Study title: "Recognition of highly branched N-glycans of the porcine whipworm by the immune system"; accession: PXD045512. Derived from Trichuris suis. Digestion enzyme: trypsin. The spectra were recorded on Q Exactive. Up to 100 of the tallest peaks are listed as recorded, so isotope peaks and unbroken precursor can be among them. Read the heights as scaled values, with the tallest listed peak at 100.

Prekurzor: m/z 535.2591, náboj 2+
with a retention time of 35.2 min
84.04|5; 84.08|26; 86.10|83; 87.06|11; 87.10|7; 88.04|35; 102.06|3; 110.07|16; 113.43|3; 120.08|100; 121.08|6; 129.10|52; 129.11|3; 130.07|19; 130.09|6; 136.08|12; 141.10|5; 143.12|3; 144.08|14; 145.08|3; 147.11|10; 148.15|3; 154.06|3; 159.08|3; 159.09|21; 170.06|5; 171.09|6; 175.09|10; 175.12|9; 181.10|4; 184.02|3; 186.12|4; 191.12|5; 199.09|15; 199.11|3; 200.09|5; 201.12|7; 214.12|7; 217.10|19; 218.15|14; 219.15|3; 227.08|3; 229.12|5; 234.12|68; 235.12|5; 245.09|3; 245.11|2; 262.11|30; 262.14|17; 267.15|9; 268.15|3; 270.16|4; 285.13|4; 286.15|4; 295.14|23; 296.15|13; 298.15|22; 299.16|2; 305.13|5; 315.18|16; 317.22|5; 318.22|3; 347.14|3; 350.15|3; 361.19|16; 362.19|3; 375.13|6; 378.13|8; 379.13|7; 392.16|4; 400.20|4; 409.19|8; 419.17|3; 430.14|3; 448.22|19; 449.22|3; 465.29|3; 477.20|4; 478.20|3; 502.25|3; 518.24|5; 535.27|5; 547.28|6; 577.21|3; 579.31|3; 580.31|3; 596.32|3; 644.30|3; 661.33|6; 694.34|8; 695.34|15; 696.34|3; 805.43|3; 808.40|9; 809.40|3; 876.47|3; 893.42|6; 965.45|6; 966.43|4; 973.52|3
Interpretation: NFFNVWKD
Probability correct: 85%
Molecular formula: C52H68N12O13
Cleavages seen: 5 of 7
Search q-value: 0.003
Neutral mass: 1068.504 Da
Specificity: one end was not made by the enzyme
Peaks accounted for:
  84.08 K-NH3 immonium
  87.06 a1
  88.04 D immonium
  120.08 F immonium
  121.08 F immonium M+1
  159.09 W immonium
  234.12 a2
  235.12 a2 M+1
  245.09 b2-NH3
  245.11 y2-NH3
  262.11 b2
  262.14 y2
  361.19 internal FNV
  362.19 internal FNV M+1
  392.16 b3-NH3
  400.20 internal NVW
  409.19 b3
  448.22 y3
  449.22 y3 M+1
  547.28 y4
  644.30 y5-NH3
  661.33 y5
  808.40 y6
  809.40 y6 M+1